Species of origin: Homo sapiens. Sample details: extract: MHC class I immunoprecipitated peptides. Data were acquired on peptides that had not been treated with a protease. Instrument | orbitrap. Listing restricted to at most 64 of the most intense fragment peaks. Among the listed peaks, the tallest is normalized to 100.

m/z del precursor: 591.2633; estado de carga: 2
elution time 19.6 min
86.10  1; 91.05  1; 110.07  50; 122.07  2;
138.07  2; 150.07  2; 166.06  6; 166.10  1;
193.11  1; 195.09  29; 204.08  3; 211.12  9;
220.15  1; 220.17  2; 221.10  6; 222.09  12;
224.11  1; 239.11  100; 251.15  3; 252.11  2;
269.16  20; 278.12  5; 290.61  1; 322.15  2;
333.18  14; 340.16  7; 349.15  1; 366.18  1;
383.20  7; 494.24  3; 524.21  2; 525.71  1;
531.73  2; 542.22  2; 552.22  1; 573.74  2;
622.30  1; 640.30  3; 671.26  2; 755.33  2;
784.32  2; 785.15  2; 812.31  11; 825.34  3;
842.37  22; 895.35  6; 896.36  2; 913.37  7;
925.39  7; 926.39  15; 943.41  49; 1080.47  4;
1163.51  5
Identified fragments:
- y2+ +HL, 269.16
- y3+ +N, 383.20
- y5+ +EQ, 640.30
- y6+ +D, 755.33
- y7+ +S, 842.37
- y8+ +T, 943.41
- y9+ +H, 1080.47
- b2+ +TH, 239.11
- b3+ +T, 340.16
- b5+ +SD, 542.22
- b6+ +E, 671.26
- b8+ +QN, 913.37
- b9++ +H, 525.71
- y2-H2O+, 251.15
- y3-NH3+, 366.18
- y4-NH3+, 494.24
- y5-H2O+, 622.30
- y7-NH3+, 825.34
- y8-H2O+, 925.39
- y8-NH3+, 926.39
- y9-H2O++, 531.73
- b2-H2O+, 221.10
- b3-H2O+, 322.15
- b5-H2O+, 524.21
- b8-H2O+, 895.35
- a2+, 211.12
- int. NH-CO, 224.11
- int. NH, 252.11
- L/I immonium, 86.10
- H immonium, 110.07
Top candidate: THTSDEQNHL
Confidence: almost certain, 99%
Formula: C47H72N16O20
Calculated monoisotopic mass: 1180.5109 Da
Error: +1.0 ppm
Matched intensity: 76%
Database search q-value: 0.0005
Precursor neutral mass: 1180.512 Da
Residues whose order the peaks leave open: none